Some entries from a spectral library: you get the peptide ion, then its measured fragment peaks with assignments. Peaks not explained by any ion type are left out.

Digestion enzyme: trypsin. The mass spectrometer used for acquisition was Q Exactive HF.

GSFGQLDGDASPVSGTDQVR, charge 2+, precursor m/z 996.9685
120.081 61 imm F
158.092 8 y1-NH3
175.119 29 y1
266.149 9 int. SPV-H2O
274.118 19 b3-H2O
284.161 12 int. SPV
333.154 23 int. FGQ
341.183 10 int. PVSG
349.148 13 b4
371.191 7 int. SPVS
402.246 52 y3
517.278 8 y4
572.282 11 b6-H2O
675.343 23 y6
745.342 9 y7-NH3
762.374 41 y7
861.434 7 y8
958.494 100 y9
1045.531 40 y10
1116.568 50 y11
1288.598 30 y13
1403.632 34 y14
1516.723 18 y15
Reliability: confident, 99%

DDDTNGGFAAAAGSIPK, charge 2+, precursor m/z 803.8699
120.081 20 imm F
129.102 49 y1-H2O
130.086 7 y1-NH3
147.113 20 y1
198.086 7 int. AGS-H2O
203.067 13 a2
216.098 7 int. AGS
226.154 13 y2-H2O
231.060 31 b2
244.166 100 y2
346.087 24 b3
357.252 12 y3
429.129 12 b4-H2O
447.135 7 b4
501.305 12 y5
643.377 7 y7
658.199 8 b7-NH3
714.413 11 y8
Reliability: confident, 99%

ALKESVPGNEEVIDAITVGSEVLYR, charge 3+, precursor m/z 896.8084
136.076 18 imm Y
155.082 7 int. PG
173.128 14 int. TV-CO
175.119 23 y1
201.123 14 int. TV
229.118 10 int. EV
258.144 8 int. KE
269.125 13 int. PGN
300.155 10 int. IDA
338.182 11 y2
398.167 20 int. PGNE
442.268 11 b4
444.243 22 int. KESV
451.271 9 y3
527.211 37 int. PGNEE
550.338 15 y4
610.355 20 b6-H2O
626.278 31 int. PGNEEV
628.369 40 b6
679.380 9 y5
766.407 29 y6
823.431 100 y7
922.499 49 y8
1023.549 81 y9
1025.545 10 b10
1136.620 20 y10
1154.552 8 b11
1207.661 15 y11
1322.687 15 y12
1435.780 9 y13
Reliability: confident, 99%

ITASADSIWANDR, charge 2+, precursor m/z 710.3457
131.082 13 int. AS-CO
145.097 18 int. TA-CO
158.093 14 y1-NH3
159.076 23 int. AS
159.091 20 imm W
173.092 23 int. TA
173.128 19 int. SI-CO
175.119 83 y1
187.144 51 a2
197.129 100 b2-H2O
201.124 13 int. SI
215.139 60 b2
242.113 18 int. TAS-H2O
260.122 11 int. TAS
268.165 28 b3-H2O
274.103 15 int. SAD
475.226 28 y4
644.272 13 y5-NH3
661.303 70 y5
774.388 29 y6
861.420 54 y7
976.447 36 y8
1047.478 29 y9
1134.507 35 y10
1205.556 42 y11
1306.598 19 y12
Reliability: confident, 99%